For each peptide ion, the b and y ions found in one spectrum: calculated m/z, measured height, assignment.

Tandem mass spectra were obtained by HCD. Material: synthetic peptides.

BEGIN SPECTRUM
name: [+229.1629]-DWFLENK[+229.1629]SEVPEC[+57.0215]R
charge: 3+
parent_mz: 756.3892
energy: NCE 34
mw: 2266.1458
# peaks
335.150=1000 <y2>;804.427=730 <b9²⁺>;345.197=510 <b1>;853.961=510 <b10²⁺>;561.245=420 <y4>;967.009=350 <b12²⁺>;674.348=310 <y9²⁺>;175.119=260 <y1>;660.313=250 <y5>;961.985=250 <y13²⁺>
678.345=220 <b3>;696.390=190 <b7²⁺>;739.906=180 <b8²⁺>;795.411=170 <y11²⁺>;531.276=160 <b2>;791.429=160 <b4>;738.869=130 <y10²⁺>;1047.024=130 <b13²⁺>;868.946=120 <y12²⁺>;876.388=120 <y7>
920.472=120 <b5>;617.327=90 <y8²⁺>;789.356=60 <y6>;1034.514=30 <b6>;1233.646=20 <y8>;464.192=10 <y3>
END SPECTRUM

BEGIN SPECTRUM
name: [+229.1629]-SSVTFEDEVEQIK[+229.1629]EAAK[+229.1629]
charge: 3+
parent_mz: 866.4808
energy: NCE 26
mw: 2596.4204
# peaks
801.977=1000 <y10²⁺>;376.276=941 <y1>;623.400=941 <y7²⁺>;503.303=765 <b3>;518.350=765 <y3>;647.393=765 <y4>;502.829=647 <y5²⁺>;447.313=588 <y2>;604.350=588 <b4>;737.456=588 <y9²⁺>
404.234=529 <b2>;317.202=471 <b1>;687.922=471 <y8²⁺>;559.371=412 <y6²⁺>;859.490=412 <y11²⁺>;751.419=353 <b5>
END SPECTRUM

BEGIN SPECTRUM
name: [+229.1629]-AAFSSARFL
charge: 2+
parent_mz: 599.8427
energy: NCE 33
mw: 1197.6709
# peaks
460.761=1000 <b7²⁺>;301.207=360 <b1>;279.170=280 <y2>;372.244=250 <b2>;898.478=210 <y8>;519.313=200 <b3>;534.295=190 <b8²⁺>;693.377=180 <b5>;606.345=170 <b4>;764.414=120 <b6>
827.441=110 <y7>;680.373=100 <y6>;593.341=50 <y5>;132.102=40 <y1>;506.309=40 <y4>;435.271=30 <y3>
END SPECTRUM

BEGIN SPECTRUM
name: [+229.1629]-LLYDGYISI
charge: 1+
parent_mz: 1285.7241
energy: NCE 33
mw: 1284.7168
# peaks
734.429=1000 <b4>;954.513=820 <b6>;456.338=600 <b2>;343.254=570 <b1>;791.450=430 <b5>;1067.597=360 <b7>;619.402=310 <b3>;1154.630=120 <b8>;219.134=10 <y2>
END SPECTRUM

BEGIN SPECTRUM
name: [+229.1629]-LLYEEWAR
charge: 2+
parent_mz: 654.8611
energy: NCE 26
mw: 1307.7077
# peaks
877.487=1000 <b5>;432.235=680 <y3>;175.119=610 <y1>;966.468=570 <y7>;343.254=530 <b1>;748.444=530 <b4>;561.278=460 <y4>;1134.603=370 <b7>;456.338=340 <b2>;853.384=330 <y6>
1063.566=300 <b6>;619.402=170 <b3>;690.321=100 <y5>;246.156=50 <y2>
END SPECTRUM

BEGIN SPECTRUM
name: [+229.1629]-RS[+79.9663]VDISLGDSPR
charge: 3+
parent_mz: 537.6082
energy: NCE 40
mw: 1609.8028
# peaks
384.186=1000 <b4²⁺>;359.204=790 <y3>;175.119=450 <y1>;531.252=420 <y5>;277.138=350 <b2²⁺>;731.368=320 <y7>;844.452=220 <y8>;193.639=180 <b1²⁺>;644.336=170 <y6>;272.172=160 <y2>
386.271=50 <b1>;440.728=50 <b5²⁺>;474.231=50 <y4>;959.479=50 <y9>;484.244=40 <b6²⁺>;569.297=40 <b8²⁺>;626.810=40 <b9²⁺>;1058.548=40 <y10>;767.365=30 <b4>
END SPECTRUM

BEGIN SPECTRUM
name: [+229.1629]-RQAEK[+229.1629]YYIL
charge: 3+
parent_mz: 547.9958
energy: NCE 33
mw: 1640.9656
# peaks
699.401=1000 <b7²⁺>;617.869=405 <b6²⁺>;245.186=324 <y2>;755.943=297 <b8²⁺>;132.102=270 <y1>;536.337=216 <b5²⁺>;357.708=162 <b4²⁺>;193.639=108 <b1²⁺>;257.669=108 <b2²⁺>;293.187=54 <b3²⁺>
386.271=54 <b1>;529.310=54 <y6²⁺>;928.570=54 <y5>;1128.650=54 <y7>;714.410=27 <b4>
END SPECTRUM